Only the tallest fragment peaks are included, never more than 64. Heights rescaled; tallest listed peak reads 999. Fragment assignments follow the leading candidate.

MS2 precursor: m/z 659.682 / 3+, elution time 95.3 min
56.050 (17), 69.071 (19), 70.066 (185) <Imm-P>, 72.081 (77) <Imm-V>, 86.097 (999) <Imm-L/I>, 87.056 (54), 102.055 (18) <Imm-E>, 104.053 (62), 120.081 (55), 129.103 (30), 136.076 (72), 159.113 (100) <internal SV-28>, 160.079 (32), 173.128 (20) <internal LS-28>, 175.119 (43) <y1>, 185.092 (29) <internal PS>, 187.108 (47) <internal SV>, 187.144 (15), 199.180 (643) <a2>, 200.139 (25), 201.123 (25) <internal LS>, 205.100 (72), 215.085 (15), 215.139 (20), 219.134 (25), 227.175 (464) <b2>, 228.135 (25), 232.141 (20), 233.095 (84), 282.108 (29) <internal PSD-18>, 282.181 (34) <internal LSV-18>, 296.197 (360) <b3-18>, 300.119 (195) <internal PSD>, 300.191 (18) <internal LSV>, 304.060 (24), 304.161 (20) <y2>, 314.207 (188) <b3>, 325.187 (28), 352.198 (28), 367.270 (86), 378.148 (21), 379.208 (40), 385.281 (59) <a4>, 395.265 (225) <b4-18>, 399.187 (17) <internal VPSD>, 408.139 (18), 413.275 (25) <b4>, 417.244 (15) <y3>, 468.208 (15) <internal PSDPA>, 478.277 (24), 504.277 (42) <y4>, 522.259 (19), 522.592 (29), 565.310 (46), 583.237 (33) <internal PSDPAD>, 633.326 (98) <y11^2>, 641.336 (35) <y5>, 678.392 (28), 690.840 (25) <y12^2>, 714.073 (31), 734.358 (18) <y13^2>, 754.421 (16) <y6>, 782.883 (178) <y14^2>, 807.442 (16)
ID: ILSVPSDPADLDLHSIER
Match confidence: near certain, 99%
Molecular formula: C86H141N23O30
Explained intensity: 80%
Cleavages seen: 12 of 17
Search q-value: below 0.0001
Taxon: Cryptococcus neoformans

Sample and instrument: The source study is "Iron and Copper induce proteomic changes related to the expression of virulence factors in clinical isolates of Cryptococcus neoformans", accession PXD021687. Organism(s): Cryptococcus neoformans VNI. Sample details: strain: clinical isolate 2807 (VNI); material: cytoplasmic protein extract of yeast cells; medium: minimal medium. Digestion enzyme: trypsin. Instrument for these spectra: Q Exactive HF.